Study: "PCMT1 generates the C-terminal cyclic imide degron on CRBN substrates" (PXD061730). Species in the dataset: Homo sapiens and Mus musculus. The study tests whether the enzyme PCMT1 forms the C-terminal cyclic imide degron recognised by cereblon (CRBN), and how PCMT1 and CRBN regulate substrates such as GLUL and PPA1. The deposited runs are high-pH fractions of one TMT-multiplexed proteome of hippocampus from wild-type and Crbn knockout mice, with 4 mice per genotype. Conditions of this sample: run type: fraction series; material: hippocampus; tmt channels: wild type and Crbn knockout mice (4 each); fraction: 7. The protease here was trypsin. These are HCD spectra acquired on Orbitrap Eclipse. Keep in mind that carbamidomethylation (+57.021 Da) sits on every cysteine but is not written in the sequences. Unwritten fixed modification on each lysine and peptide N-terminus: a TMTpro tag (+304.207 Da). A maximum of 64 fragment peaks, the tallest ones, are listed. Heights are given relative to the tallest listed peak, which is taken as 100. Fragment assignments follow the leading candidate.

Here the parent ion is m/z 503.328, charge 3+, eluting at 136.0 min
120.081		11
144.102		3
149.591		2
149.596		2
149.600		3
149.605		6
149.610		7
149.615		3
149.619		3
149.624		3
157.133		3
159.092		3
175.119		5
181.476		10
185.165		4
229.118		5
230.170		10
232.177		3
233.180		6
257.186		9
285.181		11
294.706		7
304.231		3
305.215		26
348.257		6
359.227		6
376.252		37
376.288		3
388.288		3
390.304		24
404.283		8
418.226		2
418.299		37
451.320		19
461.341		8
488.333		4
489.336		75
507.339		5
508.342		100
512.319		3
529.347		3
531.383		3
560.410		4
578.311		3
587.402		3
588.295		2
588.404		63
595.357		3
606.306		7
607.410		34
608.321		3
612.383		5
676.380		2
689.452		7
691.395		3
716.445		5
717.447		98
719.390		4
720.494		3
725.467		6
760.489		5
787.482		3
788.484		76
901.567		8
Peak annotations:
VE internal 229.118
whole tag 305.215
a1 348.257
b1 376.252
y1 451.320
a2 461.341
b2 489.336
y2 508.342
a3 560.410
b3 588.404
y3 607.410
a4 689.452
b4 717.447
y4 720.494
a5 760.489
b5 788.484
b6 901.567
Sequence: AIVEALVGK (prob. 0.99)
Calculated monoisotopic mass: 1506.9631 Da | Share of listed intensity explained: 68% | Source protein: Parkinson disease protein 7 homolog (Park7, Q99LX0) | Position in protein: 167-175 | Species: Mus musculus | Observed mass: 1506.962 Da